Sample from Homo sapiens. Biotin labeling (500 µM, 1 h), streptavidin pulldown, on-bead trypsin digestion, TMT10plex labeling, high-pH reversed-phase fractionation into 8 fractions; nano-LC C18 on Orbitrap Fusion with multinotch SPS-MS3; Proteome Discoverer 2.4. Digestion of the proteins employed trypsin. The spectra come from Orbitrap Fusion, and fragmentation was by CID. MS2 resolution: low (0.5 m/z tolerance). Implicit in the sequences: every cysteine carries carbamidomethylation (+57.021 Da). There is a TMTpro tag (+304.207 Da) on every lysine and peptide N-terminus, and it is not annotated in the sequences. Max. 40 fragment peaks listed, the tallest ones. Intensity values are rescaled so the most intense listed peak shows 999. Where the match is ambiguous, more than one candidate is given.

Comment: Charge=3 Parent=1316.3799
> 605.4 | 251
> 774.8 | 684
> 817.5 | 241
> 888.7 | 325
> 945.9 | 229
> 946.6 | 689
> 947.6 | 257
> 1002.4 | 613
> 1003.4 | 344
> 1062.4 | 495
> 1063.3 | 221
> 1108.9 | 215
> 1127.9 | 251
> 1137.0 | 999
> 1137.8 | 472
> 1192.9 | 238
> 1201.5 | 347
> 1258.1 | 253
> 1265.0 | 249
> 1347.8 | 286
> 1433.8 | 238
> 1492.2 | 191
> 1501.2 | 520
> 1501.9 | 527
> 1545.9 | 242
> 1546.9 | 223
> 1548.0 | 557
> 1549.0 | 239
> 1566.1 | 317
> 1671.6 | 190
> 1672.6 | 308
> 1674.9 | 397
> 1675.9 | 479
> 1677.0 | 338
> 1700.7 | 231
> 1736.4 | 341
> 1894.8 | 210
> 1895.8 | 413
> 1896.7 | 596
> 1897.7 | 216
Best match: GDINIEGPSMNIEGPDLN[Deamidated]VEGPEGGLKGPK, strong
Precursor error: +9.2 ppm
Share of listed intensity explained: 60%
Neutral mass: 3946.118 Da
Order not fixed by the main ion series: G1-D2, I3-I5, G7-N11, P15-N18, G21-E23, G24-K27, P29-K30
Fragment matches:
> 605.4 | 251 [y3]
> 774.8 | 684 [y10^2]
> 817.5 | 241 [b5]
> 888.7 | 325 [y12^2]
> 945.9 | 229 [?]
> 946.6 | 689 [b6]
> 947.6 | 257 [b6 isotope]
> 1002.4 | 613 [?]
> 1003.4 | 344 [?]
> 1062.4 | 495 [?]
> 1063.3 | 221 [?]
> 1108.9 | 215 [y16^2]
> 1127.9 | 251 [?]
> 1137.0 | 999 [y17^2]
> 1137.8 | 472 [?]
> 1192.9 | 238 [y18-18^2]
> 1201.5 | 347 [y18^2]
> 1258.1 | 253 [y19^2]
> 1265.0 | 249 [y7]
> 1347.8 | 286 [?]
> 1433.8 | 238 [?]
> 1492.2 | 191 [?]
> 1501.2 | 520 [y24^2]
> 1501.9 | 527 [?]
> 1545.9 | 242 [b12]
> 1546.9 | 223 [b12 isotope]
> 1548.0 | 557 [y10]
> 1549.0 | 239 [y10 isotope]
> 1566.1 | 317 [y25^2]
> 1671.6 | 190 [?]
> 1672.6 | 308 [?]
> 1674.9 | 397 [b13]
> 1675.9 | 479 [b13 isotope]
> 1677.0 | 338 [y11]
> 1700.7 | 231 [b28^2]
> 1736.4 | 341 [y28^2]
> 1894.8 | 210 [?]
> 1895.8 | 413 [?]
> 1896.7 | 596 [?]
> 1897.7 | 216 [?]